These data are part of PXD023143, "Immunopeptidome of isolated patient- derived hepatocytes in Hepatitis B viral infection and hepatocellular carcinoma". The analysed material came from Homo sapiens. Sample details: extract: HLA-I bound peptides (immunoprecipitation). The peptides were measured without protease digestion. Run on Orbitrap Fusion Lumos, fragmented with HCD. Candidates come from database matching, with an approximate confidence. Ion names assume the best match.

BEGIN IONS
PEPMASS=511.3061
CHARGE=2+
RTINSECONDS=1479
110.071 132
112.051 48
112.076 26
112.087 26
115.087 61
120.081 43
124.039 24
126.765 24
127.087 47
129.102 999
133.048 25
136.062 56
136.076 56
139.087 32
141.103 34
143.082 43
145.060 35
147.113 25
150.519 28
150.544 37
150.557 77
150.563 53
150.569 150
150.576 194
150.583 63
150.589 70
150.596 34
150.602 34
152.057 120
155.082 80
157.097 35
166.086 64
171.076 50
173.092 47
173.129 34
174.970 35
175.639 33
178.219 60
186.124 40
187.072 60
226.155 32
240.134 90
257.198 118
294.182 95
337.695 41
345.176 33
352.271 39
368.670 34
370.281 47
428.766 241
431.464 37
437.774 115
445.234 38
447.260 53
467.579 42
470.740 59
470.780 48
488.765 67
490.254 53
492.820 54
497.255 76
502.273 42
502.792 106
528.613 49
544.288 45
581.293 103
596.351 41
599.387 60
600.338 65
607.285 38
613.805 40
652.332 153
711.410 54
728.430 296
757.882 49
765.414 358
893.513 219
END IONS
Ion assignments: 166.086 -> y1, 294.182 -> y2, 581.293 -> y5, 652.332 -> y6, 765.414 -> y7, 893.513 -> y8, 447.260 -> y8²⁺, 257.198 -> b2, 370.281 -> b3, 599.387 -> b6, 728.430 -> b7, 428.766 -> b8²⁺, 352.271 -> b3-H2O, 711.410 -> b7-NH3, 502.792 -> precursor-NH3²⁺, 345.176 -> internal SEK, 120.081 -> imm(F)
What it could be:
- KKIAASEKF (confidence 0.99)
Elemental formula: C47H80N12O13
Cleavages seen: 7 of 8
Protein match: Acyloxyacyl hydrolase (AOAH, P28039)
Residues: 485-493
Taxon: Homo sapiens
Order taken from the database: A5-S6